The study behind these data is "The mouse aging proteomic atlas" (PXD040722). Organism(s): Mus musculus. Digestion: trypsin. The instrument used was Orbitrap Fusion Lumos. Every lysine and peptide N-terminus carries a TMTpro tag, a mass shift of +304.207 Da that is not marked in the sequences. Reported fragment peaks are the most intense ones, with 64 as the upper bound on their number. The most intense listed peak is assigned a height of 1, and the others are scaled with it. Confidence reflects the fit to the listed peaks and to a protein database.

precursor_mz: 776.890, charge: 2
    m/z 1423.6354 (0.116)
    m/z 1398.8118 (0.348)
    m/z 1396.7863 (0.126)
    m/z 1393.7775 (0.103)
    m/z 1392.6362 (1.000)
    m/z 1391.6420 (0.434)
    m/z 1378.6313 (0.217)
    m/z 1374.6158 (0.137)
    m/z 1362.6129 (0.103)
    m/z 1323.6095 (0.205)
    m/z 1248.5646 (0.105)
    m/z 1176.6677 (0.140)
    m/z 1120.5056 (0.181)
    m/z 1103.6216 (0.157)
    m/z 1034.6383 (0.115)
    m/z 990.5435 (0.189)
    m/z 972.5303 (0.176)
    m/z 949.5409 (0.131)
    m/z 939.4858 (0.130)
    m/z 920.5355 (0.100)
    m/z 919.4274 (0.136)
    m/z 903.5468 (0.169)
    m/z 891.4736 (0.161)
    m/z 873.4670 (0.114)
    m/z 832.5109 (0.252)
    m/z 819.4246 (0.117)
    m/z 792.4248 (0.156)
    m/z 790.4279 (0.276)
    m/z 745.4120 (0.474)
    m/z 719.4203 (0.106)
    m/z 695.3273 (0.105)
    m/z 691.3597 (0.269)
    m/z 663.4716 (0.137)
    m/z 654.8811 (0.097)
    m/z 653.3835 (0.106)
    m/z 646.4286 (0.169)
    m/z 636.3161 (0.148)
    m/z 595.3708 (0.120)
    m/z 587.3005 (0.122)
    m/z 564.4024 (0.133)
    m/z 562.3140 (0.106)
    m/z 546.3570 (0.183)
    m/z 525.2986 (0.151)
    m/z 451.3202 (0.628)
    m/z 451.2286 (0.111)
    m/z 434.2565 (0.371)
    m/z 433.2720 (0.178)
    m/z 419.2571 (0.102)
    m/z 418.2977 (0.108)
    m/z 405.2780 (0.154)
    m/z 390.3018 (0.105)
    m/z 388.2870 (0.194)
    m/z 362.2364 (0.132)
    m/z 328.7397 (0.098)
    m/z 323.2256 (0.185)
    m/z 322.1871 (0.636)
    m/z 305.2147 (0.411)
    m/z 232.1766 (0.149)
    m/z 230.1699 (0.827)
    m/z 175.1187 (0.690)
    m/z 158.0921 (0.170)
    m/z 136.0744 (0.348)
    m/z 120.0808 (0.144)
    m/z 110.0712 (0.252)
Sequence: QSNGTFYEFR
Probability correct: 99%
Mods: only the fixed ones
Formula: C64[13C]7H102N16[15N]2O21
Share of listed intensity explained: 23%
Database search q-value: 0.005
Source protein: Protein NipSnap homolog 3B (Nipsnap3b, Q9CQE1)
Protein positions: 31-40
Species: Mus musculus
Observed mass: 1551.765 Da
Order not fixed by the main ion series: S2-N3, G4-F6
Annotation: 120.0808 Imm-F | 136.0744 Imm-Y | 158.0921 y(1)-NH3 | 175.1187 y(1) | 305.2147 intact tag | 322.1871 y(2) | 405.2780 a(1) | 433.2720 b(1) | 451.2286 y(3) | 919.4274 y(7) | 939.4858 b(6) | 1120.5056 y(9)